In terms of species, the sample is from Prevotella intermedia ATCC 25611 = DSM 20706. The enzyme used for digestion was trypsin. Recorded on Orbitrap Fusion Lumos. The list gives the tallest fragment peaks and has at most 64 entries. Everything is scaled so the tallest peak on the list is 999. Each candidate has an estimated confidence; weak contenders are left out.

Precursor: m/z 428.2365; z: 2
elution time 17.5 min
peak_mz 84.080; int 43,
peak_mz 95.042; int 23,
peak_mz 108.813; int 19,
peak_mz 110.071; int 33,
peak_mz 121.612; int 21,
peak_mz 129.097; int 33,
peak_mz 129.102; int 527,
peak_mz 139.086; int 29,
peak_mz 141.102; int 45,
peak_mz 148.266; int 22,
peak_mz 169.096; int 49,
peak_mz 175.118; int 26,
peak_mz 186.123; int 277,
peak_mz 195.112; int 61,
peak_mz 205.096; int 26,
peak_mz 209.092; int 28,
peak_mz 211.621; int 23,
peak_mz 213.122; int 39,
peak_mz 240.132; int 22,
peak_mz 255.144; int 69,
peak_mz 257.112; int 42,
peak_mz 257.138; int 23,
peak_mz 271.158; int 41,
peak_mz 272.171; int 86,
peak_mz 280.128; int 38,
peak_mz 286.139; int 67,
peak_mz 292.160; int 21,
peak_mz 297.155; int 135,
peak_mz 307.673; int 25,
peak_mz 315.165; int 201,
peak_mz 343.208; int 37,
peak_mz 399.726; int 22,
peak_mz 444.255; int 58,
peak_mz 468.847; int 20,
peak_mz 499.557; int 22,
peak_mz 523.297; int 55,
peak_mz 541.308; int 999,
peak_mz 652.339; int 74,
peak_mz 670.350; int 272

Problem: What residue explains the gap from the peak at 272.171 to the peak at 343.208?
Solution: Between the peaks lies a gap of 71.037, matching alanine (A), for which the residue mass is 71.037.

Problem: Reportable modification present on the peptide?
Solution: No modification to report.

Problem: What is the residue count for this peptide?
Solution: Peptide length = 8 residues.

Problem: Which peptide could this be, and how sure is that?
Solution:
#1 GKEPTAPR | near certain, 99%

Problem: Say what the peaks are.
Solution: 84.08 K-NH3 immonium; 169.10 b2-NH3; 175.12 y1; 186.12 b2; 255.14 y2-NH3; 257.14 b5^2+; 271.16 y5^2+; 272.17 y2; 297.16 b3-H2O; 315.17 b3; 343.21 y3; 399.73 y7^2+; 444.26 y4; 523.30 y5-H2O; 541.31 y5; 652.34 y6-H2O; 670.35 y6

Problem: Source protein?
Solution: MFS transporter (CUC04_02510, A0A2G9IF26), residues 366 to 373 (not unique: other genes encoding it, 7).

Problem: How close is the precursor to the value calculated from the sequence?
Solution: Calculated m/z: 428.2378; error: -3.0 ppm.